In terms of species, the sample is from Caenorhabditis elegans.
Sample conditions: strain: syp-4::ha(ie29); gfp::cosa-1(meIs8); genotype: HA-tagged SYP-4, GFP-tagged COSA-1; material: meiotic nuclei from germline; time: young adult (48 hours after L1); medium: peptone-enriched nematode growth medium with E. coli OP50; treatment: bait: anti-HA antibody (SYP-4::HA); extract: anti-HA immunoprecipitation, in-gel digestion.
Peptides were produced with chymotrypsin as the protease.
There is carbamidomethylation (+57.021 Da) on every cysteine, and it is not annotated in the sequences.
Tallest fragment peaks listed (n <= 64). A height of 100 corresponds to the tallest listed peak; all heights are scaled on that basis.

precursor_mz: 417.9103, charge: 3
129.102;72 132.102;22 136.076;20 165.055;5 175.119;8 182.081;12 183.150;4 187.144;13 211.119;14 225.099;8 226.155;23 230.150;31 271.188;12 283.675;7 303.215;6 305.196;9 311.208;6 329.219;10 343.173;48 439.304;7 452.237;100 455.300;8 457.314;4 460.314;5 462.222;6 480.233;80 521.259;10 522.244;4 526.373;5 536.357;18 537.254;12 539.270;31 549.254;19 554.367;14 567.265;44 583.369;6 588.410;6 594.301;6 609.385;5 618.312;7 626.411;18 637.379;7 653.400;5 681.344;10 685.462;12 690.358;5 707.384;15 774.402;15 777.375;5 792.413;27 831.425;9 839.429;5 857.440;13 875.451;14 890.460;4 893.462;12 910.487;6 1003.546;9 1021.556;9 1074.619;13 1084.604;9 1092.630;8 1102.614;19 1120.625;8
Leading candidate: ARDHSPKTKVL
Confidence in the match: firm
Mods: none
Theoretical neutral mass: 1250.7095 Da
Intensity explained: 56%
Bonds covered: 8 of 10
Order not shown by the fragments: A1-D3
Explained peaks:
- 132.10: y1
- 211.12: b2-NH3
- 311.21: internal TKV-H2O
- 329.22: internal TKV
- 343.17: b3
- 452.24: a4
- 455.30: internal PKTK
- 457.31: internal KTKV
- 460.31: y4
- 462.22: b4-H2O
- 480.23: b4
- 539.27: a5
- 549.25: b5-H2O
- 554.37: internal PKTKV
- 567.27: b5
- 588.41: y5
- 685.46: y6
- 774.40: b7-H2O
- 792.41: b7
- 875.45: b8-H2O
- 893.46: b8
- 1003.55: b9-H2O
- 1021.56: b9
- 1092.63: a10
- 1102.61: b10-H2O
- 1120.63: b10